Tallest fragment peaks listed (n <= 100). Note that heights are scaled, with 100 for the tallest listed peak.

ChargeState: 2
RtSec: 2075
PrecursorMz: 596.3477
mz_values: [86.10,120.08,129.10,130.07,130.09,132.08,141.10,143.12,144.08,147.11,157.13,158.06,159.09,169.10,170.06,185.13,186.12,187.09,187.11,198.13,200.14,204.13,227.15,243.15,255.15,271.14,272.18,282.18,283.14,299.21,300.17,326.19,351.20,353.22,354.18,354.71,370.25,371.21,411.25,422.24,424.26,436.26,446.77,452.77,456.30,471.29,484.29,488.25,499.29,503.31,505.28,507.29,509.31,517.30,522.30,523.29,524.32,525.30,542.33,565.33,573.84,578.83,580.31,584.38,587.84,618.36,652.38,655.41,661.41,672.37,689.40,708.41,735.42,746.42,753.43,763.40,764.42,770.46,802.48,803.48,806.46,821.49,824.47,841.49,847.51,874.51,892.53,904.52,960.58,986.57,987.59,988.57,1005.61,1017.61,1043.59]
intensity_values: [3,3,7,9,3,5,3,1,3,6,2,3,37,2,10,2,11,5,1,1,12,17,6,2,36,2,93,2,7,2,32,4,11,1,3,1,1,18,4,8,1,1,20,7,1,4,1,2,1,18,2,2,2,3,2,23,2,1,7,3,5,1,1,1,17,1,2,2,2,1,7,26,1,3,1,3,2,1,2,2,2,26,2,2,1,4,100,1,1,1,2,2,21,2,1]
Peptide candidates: {"WLALK[Carbamidomethyl]TAFGK": 0.75}
Precursor neutral mass: 1190.681 Da
Peaks accounted for:
- imm L/I, 86.10
- imm F, 120.08
- y1-H2O, 129.10
- y1-NH3, 130.09
- y1, 147.11
- int LA-CO, 157.13
- imm W, 159.09
- int LA, 185.13
- y2-H2O, 186.12
- y2-NH3, 187.11
- y2, 204.13
- a2, 272.18
- int LK[Carbamidomethyl], 299.21
- b2, 300.17
- y3, 351.20
- y6^2, 354.71
- int ALK[Carbamidomethyl], 370.25
- b3, 371.21
- y7^2, 411.25
- y4, 422.24
- y8^2, 446.77
- a4, 456.30
- int ALK[Carbamidomethyl]T, 471.29
- b4, 484.29
- y9^2, 503.31
- y5-H2O, 505.28
- y5, 523.29
- precursor-NH3^2, 587.84
- b5-NH3, 652.38
- y6, 708.41
- b6-NH3, 753.43
- b6, 770.46
- y7-H2O, 803.48
- y7, 821.49
- b7-NH3, 824.47
- b7, 841.49
- y8-H2O, 874.51
- y8, 892.53
- b8, 988.57
- y9, 1005.61

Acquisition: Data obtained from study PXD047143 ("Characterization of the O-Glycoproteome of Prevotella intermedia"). Organism of origin: Prevotella intermedia ATCC 25611 = DSM 20706. Sample details: strain: ATCC 25611. Enzymatic digestion was performed using trypsin. Mass spectrometer used: Orbitrap Fusion Lumos.